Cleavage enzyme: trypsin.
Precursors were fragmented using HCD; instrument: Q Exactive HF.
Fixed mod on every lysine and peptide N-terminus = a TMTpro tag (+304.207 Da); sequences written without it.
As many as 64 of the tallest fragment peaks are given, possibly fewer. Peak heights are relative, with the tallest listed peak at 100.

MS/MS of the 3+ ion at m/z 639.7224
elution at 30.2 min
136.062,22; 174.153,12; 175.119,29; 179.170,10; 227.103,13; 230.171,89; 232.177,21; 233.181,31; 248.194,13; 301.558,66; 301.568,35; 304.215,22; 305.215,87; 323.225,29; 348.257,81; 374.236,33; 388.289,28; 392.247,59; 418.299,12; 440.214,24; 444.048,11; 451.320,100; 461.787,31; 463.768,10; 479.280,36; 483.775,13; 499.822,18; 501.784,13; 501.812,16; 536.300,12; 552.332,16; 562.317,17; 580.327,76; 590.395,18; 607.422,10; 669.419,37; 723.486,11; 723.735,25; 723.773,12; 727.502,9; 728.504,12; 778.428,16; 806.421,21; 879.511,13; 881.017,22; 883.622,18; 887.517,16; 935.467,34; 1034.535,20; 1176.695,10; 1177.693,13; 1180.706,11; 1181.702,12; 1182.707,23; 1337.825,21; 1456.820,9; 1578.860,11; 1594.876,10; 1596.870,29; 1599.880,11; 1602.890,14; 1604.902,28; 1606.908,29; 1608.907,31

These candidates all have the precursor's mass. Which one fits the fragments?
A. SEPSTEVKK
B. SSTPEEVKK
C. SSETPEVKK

B

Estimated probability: 99%
What each peak is: [(451.320, "y1"), (883.622, "y2"), (1337.825, "y6"), (669.419, "y6^2"), (392.247, "b1"), (479.280, "b2"), (580.327, "b3"), (806.421, "b5"), (935.467, "b6"), (1034.535, "b7"), (562.317, "b3-H2O"), (552.332, "a3"), (778.428, "a5"), (887.517, "PEEVK internal"), (305.215, "intact tag")]